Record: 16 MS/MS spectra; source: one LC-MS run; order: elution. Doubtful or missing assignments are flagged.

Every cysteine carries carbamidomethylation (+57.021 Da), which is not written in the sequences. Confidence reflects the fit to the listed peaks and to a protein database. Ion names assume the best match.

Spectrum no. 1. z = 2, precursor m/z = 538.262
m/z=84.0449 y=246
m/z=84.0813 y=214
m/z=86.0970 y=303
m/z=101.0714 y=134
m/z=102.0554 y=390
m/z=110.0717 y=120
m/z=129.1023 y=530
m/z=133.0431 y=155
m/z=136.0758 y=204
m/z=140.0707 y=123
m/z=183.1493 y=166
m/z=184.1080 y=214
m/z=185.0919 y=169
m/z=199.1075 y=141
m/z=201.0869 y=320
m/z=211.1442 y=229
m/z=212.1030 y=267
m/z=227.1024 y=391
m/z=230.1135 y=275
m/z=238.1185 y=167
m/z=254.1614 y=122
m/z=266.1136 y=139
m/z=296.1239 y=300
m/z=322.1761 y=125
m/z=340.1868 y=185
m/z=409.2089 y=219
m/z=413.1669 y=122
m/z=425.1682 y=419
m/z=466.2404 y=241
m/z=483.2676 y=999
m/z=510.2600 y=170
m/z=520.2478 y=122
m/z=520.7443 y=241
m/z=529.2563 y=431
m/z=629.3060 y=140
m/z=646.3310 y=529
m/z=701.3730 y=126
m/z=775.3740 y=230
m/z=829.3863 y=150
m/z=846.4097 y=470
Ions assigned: y4 = 483.2676; y5 = 646.3310; y6 = 775.3740; b2 = 230.1135; b7 = 846.4097; y4-NH3 = 466.2404; y5-NH3 = 629.3060; b2-H2O = 212.1030; b4-NH3 = 413.1669; b7-NH3 = 829.3863; a1 = 101.0714; precursor-H2O^2 = 529.2563; internal AE = 201.0869; internal PR = 254.1614; imm E-H2O = 84.0449; imm E = 102.0554; imm Y = 136.0758
Plausible peptides:
1) QTAEYPRPN (prob. 0.99)
Specificity: one end was not made by the enzyme

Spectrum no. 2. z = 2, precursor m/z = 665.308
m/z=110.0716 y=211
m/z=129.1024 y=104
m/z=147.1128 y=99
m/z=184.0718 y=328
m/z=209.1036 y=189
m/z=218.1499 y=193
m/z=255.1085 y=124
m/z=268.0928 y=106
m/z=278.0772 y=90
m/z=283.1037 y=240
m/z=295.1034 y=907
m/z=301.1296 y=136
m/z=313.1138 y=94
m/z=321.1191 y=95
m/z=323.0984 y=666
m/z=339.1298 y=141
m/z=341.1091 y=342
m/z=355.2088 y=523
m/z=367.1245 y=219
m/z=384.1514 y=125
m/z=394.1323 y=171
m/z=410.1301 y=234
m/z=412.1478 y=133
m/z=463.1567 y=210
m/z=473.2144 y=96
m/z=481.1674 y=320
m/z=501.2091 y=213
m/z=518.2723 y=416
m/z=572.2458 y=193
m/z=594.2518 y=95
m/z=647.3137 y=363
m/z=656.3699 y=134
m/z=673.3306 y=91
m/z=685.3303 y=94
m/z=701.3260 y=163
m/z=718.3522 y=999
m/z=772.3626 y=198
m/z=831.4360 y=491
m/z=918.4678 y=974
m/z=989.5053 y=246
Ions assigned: y1 = 147.1128; y2 = 218.1499; y3 = 355.2088; y4 = 518.2723; y5 = 647.3137; y6 = 718.3522; y7 = 831.4360; y8 = 918.4678; y9 = 989.5053; b4 = 341.1091; b5 = 412.1478; y1-H2O = 129.1024; y6-NH3 = 701.3260; b4-H2O = 323.0984; b5-H2O = 394.1323; b6-H2O = 481.1674; b7-H2O = 594.2518; a4 = 313.1138; a5 = 384.1514; internal HA = 209.1036; internal D(-18.01)GGA = 283.1037; internal YH = 301.1296; internal AEYH = 501.2091; imm H = 110.0716
Plausible peptides:
1) ED(-18.01)GGASLAEYHAK (prob. 0.70)
2) E(-18.01)DGGASLAEYHAK (prob. 0.15)
Same sequence; the site is what is uncertain.
From protein: Apolipoprotein A-I (APOA1, A0A452S0P0)
Position in protein: 206-218

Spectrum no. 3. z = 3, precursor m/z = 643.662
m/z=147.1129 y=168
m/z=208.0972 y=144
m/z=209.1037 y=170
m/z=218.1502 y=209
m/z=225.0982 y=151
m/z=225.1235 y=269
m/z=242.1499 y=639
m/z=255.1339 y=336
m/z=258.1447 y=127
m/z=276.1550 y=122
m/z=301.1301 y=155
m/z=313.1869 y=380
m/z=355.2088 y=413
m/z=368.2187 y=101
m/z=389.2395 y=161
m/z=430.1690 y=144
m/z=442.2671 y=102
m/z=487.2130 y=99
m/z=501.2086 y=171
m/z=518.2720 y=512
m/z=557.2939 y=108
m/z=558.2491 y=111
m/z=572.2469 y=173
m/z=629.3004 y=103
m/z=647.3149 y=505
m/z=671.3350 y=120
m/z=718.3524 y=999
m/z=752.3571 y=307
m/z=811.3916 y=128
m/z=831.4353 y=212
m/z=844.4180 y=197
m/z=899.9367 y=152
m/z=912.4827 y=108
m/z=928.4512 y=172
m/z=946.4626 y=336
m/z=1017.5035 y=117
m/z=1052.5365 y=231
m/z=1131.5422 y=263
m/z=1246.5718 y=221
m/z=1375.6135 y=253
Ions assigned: y1 = 147.1129; y2 = 218.1502; y3 = 355.2088; y4 = 518.2720; y5 = 647.3149; y6 = 718.3524; y7 = 831.4353; y8 = 946.4626; y9 = 1017.5035; y11 = 1131.5422; y12 = 1246.5718; y13 = 1375.6135; y14^2 = 752.3571; y16^2 = 844.4180; b2 = 242.1499; b3 = 313.1869; b9 = 912.4827; y5-H2O = 629.3004; y8-H2O = 928.4512; y17-NH3^2 = 899.9367; b2-NH3 = 225.1235; internal HA = 209.1037; internal KE = 258.1447; internal YH = 301.1301; internal EYH = 430.1690; internal ALKE = 442.2671; internal AEYH = 501.2086
Plausible peptides:
1) LQALKEDGGAS(+27.99)LAEYHAK (prob. 0.90)
From protein: Apolipoprotein A-I (APOA1, A0A452S0P0)
Position in protein: 201-218

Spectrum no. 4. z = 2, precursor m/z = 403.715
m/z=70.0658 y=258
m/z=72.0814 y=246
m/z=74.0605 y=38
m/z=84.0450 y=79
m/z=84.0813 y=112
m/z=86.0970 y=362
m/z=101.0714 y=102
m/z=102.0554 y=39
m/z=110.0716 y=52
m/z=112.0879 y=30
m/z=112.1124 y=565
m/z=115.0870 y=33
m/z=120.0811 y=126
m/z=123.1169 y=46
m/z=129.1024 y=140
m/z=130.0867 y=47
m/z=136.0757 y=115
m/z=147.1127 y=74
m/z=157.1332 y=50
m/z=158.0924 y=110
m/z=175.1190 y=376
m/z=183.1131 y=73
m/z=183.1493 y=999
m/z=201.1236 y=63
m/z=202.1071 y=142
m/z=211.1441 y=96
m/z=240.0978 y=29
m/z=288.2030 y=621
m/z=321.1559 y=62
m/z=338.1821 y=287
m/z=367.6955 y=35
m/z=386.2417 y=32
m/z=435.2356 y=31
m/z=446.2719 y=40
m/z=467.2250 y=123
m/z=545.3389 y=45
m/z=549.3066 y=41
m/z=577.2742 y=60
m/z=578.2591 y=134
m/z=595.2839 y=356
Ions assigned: y1 = 175.1190; y2 = 288.2030; y4 = 446.2719; y5 = 545.3389; y1-NH3 = 158.0924; imm V = 72.0814; imm T = 74.0605; imm L/I = 86.0970; imm R-NH3 = 112.0879
Plausible peptides:
1) CTVASLR (prob. 0.55)
2) LSCASIR (prob. 0.30)
Another sequence also explains some of the peaks.

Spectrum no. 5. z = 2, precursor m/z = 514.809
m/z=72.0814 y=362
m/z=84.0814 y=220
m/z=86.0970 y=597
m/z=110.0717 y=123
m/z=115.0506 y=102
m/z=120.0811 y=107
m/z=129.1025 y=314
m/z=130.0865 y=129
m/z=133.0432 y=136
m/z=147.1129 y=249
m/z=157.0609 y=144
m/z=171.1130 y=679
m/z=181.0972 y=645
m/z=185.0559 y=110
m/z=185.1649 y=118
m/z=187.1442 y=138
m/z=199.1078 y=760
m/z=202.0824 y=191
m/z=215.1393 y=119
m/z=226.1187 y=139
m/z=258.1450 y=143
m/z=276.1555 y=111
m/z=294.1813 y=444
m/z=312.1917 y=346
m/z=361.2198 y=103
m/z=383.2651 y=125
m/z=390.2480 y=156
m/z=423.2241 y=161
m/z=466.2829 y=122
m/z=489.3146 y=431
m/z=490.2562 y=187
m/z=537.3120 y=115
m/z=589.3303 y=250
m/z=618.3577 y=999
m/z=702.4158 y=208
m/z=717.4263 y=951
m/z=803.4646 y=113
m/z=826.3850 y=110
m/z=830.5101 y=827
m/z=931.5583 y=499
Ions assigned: y1 = 147.1129; y3 = 390.2480; y4 = 489.3146; y5 = 618.3577; y6 = 717.4263; y7 = 830.5101; y8 = 931.5583; y8^2 = 466.2829; b2 = 199.1078; b3 = 312.1917; y1-H2O = 129.1025; y1-NH3 = 130.0865; b2-H2O = 181.0972; b3-H2O = 294.1813; a2 = 171.1130; internal TL-CO = 187.1442; internal TL = 215.1393; imm V = 72.0814; imm K-NH3 = 84.0814; imm L/I = 86.0970
Plausible peptides:
1) PTLVEVSRK (prob. 0.99)
Specificity: one end was not made by the enzyme

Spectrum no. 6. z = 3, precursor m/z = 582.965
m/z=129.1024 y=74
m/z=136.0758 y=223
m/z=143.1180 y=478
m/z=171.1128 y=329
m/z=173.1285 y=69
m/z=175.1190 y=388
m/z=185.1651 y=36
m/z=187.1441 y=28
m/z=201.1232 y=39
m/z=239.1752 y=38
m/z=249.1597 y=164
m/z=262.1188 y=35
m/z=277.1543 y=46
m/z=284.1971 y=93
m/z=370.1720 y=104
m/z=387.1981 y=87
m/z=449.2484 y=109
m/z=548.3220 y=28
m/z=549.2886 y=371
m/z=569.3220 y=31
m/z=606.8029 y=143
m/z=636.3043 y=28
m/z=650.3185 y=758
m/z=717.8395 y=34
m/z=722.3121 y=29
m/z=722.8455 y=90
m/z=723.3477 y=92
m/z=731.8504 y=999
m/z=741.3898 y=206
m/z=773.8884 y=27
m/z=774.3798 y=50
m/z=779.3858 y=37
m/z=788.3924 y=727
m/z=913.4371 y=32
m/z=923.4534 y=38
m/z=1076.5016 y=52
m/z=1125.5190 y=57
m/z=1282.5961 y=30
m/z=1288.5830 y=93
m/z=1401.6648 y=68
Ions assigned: y1 = 175.1190; y3 = 387.1981; y7 = 741.3898; y8^2 = 449.2484; y14^2 = 773.8884; b2 = 201.1232; y3-NH3 = 370.1720; a2 = 173.1285; imm Y = 136.0758
Plausible peptides:
1) TVIYGNSN(+0.98)RPSGIPDR (prob. 0.30)
2) TVIYGN(+0.98)SNRPSGIPDR (prob. 0.10)
Same sequence; the site is what is uncertain.

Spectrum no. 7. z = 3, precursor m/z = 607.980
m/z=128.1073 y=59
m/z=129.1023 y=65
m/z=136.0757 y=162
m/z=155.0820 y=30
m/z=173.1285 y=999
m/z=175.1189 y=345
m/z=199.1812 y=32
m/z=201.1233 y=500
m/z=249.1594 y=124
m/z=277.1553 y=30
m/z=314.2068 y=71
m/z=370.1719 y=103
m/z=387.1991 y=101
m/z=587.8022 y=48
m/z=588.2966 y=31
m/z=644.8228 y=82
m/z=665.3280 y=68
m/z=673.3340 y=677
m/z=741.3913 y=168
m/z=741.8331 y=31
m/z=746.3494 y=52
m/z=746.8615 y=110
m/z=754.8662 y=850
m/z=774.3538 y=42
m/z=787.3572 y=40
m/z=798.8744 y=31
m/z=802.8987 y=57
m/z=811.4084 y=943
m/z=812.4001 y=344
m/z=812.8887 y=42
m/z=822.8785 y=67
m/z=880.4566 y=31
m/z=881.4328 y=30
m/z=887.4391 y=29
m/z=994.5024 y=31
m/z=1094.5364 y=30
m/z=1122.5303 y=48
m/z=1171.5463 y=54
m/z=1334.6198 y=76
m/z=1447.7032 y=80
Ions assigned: y1 = 175.1189; y3 = 387.1991; y7 = 741.3913; y10^2 = 587.8022; y11^2 = 644.8228; y12^2 = 673.3340; y13^2 = 754.8662; b2 = 201.1233; b3 = 314.2068; y3-NH3 = 370.1719; y8-NH3 = 880.4566; y9-NH3 = 994.5024; y13-NH3^2 = 746.3494; y14-NH3^2 = 802.8987; a2 = 173.1285; internal IY-CO = 249.1594; internal IY = 277.1553; imm Y = 136.0757
Plausible peptides:
1) TVIYGNYNRPSGIPDR (prob. 0.75)

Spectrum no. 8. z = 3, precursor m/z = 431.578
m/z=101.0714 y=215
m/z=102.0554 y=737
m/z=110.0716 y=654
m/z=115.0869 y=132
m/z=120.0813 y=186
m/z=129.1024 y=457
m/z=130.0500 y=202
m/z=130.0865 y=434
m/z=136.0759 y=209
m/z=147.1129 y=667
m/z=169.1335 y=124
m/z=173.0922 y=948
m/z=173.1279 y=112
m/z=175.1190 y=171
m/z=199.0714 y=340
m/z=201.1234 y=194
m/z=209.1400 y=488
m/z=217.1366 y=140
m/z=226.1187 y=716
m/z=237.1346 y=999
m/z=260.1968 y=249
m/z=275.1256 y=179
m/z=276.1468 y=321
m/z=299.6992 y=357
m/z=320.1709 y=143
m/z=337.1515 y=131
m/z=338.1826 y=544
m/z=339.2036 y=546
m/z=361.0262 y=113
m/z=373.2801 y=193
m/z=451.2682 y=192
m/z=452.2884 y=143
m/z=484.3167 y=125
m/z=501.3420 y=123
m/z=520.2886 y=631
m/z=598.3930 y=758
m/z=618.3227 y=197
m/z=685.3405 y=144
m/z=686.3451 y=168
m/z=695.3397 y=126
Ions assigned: y1 = 147.1129; y2 = 260.1968; y3 = 373.2801; y4 = 501.3420; y5 = 598.3930; y5^2 = 299.6992; b2 = 237.1346; b3 = 338.1826; b4 = 451.2682; b6 = 695.3397; y1-H2O = 129.1024; y1-NH3 = 130.0865; y4-NH3 = 484.3167; y9-NH3^2 = 520.2886; b3-H2O = 320.1709; a2 = 209.1400; internal VT-CO = 173.1279; internal VT = 201.1234; internal PQ = 226.1187; internal PQI = 339.2036; internal PQII = 452.2884; imm Q = 101.0714; imm E = 102.0554; imm H = 110.0716
Plausible peptides:
1) HVTLS(+27.99)EPQIIK (prob. 0.75)

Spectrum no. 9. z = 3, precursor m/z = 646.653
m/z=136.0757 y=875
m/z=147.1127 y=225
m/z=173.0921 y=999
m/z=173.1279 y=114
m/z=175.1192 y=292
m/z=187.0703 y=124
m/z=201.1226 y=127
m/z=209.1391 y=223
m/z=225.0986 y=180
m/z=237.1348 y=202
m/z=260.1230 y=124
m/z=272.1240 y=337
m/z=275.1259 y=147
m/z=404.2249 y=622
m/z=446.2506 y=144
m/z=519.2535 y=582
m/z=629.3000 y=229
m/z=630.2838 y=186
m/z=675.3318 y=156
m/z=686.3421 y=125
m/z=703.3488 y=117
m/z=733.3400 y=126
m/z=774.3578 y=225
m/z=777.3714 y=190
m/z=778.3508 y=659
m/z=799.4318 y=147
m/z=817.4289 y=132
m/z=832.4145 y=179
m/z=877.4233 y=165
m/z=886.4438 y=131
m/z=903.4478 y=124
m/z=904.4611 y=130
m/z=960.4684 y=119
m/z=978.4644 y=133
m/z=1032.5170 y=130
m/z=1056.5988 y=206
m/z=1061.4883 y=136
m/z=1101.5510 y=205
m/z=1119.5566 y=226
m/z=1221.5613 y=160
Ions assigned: y1 = 175.1192; y4 = 404.2249; y5 = 519.2535; y7 = 778.3508; y8 = 877.4233; y9 = 978.4644; y11 = 1221.5613; y12^2 = 675.3318; b3 = 272.1240; b8 = 832.4145; b9 = 960.4684; y6-H2O = 629.3000; y6-NH3 = 630.2838
Plausible peptides:
1) GDVAFVKDQTVMQN(+0.98)TAGR (prob. 0.99)

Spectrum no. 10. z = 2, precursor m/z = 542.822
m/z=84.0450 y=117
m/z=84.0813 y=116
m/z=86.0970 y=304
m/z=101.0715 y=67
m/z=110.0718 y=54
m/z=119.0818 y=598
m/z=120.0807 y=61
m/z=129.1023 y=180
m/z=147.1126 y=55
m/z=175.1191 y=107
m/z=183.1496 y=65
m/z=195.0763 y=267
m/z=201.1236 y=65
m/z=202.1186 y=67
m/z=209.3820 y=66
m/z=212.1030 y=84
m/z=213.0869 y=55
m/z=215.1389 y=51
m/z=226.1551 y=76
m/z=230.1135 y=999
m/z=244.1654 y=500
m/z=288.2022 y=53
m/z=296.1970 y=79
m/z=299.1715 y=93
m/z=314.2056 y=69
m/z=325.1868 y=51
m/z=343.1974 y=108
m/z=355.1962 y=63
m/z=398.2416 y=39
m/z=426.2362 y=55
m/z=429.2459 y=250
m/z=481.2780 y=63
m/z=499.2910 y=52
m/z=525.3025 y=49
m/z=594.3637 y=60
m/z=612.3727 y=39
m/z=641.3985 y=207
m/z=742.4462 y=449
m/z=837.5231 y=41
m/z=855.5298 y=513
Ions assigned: y1 = 147.1126; y2 = 244.1654; y4 = 429.2459; y6 = 641.3985; y7 = 742.4462; y8 = 855.5298; b2 = 230.1135; b3 = 343.1974; y1-H2O = 129.1023; y2-H2O = 226.1551; y3-NH3 = 355.1962; y8-H2O = 837.5231; b2-H2O = 212.1030; b2-NH3 = 213.0869; b3-H2O = 325.1868; b4-H2O = 426.2362; b5-H2O = 525.3025; a2 = 202.1186; internal TV = 201.1236; internal LT = 215.1389; internal LTV-H2O = 296.1970; internal LGQ = 299.1715; internal LTV = 314.2056; internal VLGQ = 398.2416; imm Q-NH3 = 84.0450; imm K-NH3 = 84.0813; imm L/I = 86.0970; imm Q = 101.0715
Plausible peptides:
1) TQLTVLGQPK (prob. 0.99)
Specificity: one end was not made by the enzyme

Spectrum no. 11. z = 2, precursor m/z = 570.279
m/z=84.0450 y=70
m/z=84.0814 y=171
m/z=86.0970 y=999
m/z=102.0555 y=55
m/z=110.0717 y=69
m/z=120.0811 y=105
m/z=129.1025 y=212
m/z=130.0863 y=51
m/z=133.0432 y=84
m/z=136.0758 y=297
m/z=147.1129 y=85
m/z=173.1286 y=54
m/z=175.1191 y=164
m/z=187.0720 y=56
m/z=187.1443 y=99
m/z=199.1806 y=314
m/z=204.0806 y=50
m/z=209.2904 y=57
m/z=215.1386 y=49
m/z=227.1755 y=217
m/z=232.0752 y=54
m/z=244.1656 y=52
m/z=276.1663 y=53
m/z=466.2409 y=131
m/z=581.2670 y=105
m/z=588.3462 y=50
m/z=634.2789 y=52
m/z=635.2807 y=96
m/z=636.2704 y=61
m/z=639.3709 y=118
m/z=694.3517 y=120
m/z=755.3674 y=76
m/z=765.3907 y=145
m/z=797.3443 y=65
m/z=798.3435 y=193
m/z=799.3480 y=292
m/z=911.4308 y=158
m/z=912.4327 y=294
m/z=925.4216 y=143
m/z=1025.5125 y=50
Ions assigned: y1 = 175.1191; y4 = 466.2409; y5 = 581.2670; y6 = 694.3517; y7 = 765.3907; y8 = 925.4216; b2 = 215.1386; a2 = 187.1443; imm L/I = 86.0970; imm F = 120.0811; imm C(cam) = 133.0432
Plausible peptides:
1) LTCALS(+27.99)SGFR (prob. 0.85)

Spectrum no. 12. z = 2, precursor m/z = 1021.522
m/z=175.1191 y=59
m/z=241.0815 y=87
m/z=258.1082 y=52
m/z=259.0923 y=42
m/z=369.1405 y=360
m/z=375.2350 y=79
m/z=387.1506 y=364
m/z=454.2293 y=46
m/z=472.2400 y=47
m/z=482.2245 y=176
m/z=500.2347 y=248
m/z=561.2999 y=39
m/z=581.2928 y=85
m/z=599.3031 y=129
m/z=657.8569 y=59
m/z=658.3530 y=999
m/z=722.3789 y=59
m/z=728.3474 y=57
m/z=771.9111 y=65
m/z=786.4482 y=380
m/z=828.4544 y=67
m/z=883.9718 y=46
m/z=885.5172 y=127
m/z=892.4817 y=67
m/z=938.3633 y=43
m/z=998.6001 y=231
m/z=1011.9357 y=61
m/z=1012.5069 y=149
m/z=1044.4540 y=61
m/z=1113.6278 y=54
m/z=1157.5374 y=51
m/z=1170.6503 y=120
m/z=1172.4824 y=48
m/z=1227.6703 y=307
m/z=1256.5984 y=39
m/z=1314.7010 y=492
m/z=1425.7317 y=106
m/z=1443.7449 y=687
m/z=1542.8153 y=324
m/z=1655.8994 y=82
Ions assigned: y1 = 175.1191; y3 = 375.2350; y12 = 1227.6703; y13 = 1314.7010; y13^2 = 657.8569; y14 = 1443.7449; y14^2 = 722.3789; b5 = 599.3031; b6 = 728.3474; y14-H2O = 1425.7317; b5-H2O = 581.2928; internal QLEE = 500.2347
Plausible peptides:
1) EVQLEESEGDLVKPGGSLR (prob. 0.40)

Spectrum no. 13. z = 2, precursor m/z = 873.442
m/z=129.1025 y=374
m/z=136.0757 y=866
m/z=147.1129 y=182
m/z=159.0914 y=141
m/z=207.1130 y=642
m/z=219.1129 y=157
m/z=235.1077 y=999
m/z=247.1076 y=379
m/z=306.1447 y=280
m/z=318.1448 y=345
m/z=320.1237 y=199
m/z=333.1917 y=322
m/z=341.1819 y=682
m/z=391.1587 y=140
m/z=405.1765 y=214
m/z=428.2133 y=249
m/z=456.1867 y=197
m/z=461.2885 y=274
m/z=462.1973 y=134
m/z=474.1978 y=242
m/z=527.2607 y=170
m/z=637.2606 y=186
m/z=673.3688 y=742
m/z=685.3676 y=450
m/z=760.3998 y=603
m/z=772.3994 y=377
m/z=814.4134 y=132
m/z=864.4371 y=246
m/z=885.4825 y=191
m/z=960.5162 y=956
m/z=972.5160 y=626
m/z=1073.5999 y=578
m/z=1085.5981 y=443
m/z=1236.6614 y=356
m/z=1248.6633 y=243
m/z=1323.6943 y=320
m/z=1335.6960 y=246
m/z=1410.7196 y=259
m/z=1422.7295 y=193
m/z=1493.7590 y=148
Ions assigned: y1 = 147.1129; y2 = 333.1917; y3 = 461.2885; y5 = 673.3688; y6 = 760.3998; y8 = 960.5162; y9 = 1073.5999; y10 = 1236.6614; y11 = 1323.6943; y12 = 1410.7196; b2 = 235.1077; y1-H2O = 129.1025; y13-H2O = 1493.7590; b3-H2O = 318.1448; b4-H2O = 405.1765; a2 = 207.1130; precursor-H2O^2 = 864.4371; internal PDK = 341.1819; internal SPDK = 428.2133; internal PDKW = 527.2607; imm Y = 136.0757; imm W = 159.0914
Plausible peptides:
1) YATSSYLSLSPDKWK (prob. 0.75)

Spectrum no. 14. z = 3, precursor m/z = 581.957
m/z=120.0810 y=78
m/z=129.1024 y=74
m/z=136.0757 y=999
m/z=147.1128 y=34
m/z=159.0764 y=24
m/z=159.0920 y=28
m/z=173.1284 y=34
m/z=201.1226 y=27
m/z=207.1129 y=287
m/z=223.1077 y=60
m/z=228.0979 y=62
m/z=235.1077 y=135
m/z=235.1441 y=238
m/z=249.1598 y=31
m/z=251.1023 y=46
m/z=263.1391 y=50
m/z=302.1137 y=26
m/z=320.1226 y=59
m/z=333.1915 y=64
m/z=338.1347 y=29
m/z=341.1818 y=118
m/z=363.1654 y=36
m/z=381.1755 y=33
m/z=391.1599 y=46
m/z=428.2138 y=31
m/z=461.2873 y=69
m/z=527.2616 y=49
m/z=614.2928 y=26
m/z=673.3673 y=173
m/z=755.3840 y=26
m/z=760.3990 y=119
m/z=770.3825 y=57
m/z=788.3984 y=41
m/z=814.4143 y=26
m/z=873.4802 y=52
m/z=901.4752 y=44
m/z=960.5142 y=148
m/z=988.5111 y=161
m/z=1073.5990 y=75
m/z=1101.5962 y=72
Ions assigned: y1 = 147.1128; y2 = 333.1915; y3 = 461.2873; y5 = 673.3673; y6 = 788.3984; y7 = 901.4752; y8 = 988.5111; y9 = 1101.5962; y13^2 = 755.3840; b2 = 235.1077; y1-H2O = 129.1024; y6-H2O = 770.3825; a2 = 207.1129; internal AS = 159.0764; internal LS-CO = 173.1284; internal LS = 201.1226; internal SY-CO = 223.1077; internal SY = 251.1023; internal SSY-H2O = 320.1226; internal SSY = 338.1347; internal PDK = 341.1818; internal PDKW = 527.2616; imm Y = 136.0757; imm W = 159.0920
Plausible peptides:
1) YAASSYLSLS(+27.99)PDKWK (prob. 0.50)
2) YAASS(+27.99)YLSLSPDKWK (prob. 0.15)
3) YAAS(+27.99)SYLSLSPDKWK (prob. 0.15)
4) YAASSYLS(+27.99)LSPDKWK (prob. 0.10)
Same sequence; the site is what is uncertain.

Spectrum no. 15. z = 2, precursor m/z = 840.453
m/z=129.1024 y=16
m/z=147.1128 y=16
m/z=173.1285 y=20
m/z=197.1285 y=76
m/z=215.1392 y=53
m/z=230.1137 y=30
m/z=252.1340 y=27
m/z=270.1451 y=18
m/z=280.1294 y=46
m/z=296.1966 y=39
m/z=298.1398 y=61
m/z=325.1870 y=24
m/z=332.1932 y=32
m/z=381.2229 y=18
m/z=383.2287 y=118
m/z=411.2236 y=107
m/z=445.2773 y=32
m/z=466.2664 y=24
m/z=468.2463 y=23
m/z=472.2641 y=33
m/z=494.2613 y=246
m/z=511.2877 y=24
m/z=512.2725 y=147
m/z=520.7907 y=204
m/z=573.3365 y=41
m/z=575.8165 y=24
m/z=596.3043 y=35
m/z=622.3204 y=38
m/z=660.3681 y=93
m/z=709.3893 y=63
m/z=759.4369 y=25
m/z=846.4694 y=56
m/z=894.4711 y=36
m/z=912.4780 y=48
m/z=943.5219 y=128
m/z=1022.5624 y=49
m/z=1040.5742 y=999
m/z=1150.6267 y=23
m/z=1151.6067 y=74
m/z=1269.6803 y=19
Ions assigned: -
Plausible peptides: no peptide assigned

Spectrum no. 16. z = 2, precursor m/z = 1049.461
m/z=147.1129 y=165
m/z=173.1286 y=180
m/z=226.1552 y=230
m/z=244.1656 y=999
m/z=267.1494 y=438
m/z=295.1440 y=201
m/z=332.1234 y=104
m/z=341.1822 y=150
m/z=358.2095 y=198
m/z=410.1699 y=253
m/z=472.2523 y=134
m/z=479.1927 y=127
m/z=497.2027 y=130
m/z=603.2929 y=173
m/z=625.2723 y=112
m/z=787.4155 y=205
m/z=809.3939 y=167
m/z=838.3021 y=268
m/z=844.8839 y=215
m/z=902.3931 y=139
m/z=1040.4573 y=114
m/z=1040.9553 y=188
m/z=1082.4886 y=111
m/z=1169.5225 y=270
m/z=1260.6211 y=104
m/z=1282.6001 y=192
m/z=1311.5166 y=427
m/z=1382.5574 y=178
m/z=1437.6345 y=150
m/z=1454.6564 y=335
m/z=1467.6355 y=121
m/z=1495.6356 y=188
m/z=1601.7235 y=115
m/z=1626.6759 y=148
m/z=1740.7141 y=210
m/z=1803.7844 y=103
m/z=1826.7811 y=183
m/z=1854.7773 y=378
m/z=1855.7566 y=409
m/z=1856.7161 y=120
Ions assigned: y1 = 147.1129; y2 = 244.1656; y3 = 358.2095; y4 = 472.2523; y5 = 603.2929; y7 = 787.4155; y10 = 1082.4886; y11 = 1169.5225; y12 = 1282.6001; y14 = 1454.6564; y15 = 1601.7235; y16^2 = 844.8839; y17 = 1803.7844; y17^2 = 902.3931; b2 = 295.1440; b3 = 410.1699; b4 = 497.2027; b12 = 1311.5166; b13 = 1382.5574; b14 = 1495.6356; b15 = 1626.6759; b16 = 1740.7141; b17 = 1854.7773; y2-H2O = 226.1552; y3-NH3 = 341.1822; y14-NH3 = 1437.6345; b4-H2O = 479.1927; a2 = 267.1494; a14 = 1467.6355; precursor-H2O^2 = 1040.4573; precursor-NH3^2 = 1040.9553
Plausible peptides:
1) FFDSFGDLSSADAIMNNPK with a sodium ion in place of a proton (+21.982 Da); the site is not settled (prob. 0.90)

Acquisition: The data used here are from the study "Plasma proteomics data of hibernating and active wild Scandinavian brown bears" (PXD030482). The sample was obtained from Ursus arctos arctos. Plasma proteomics of wild subadult Scandinavian brown bears sampled during hibernation (winter) and in the active state (summer). Paired winter and summer samples from the same bears allow identification of proteins linked to hibernation physiology. EDTA plasma denatured with deoxycholate, reduced, alkylated, 50K MWCO filtration, permeate trypsin digested, StageTip desalted; nanoLC (C18, 60 min gradient) Q Exactive HF, data-dependent top-20 HCD, positive mode. Sample details: material: blood plasma (EDTA); extract: 50K MWCO filter permeate. Proteins were digested with trypsin. The peptide ions were fragmented by HCD; the mass spectrometer was Q Exactive HF.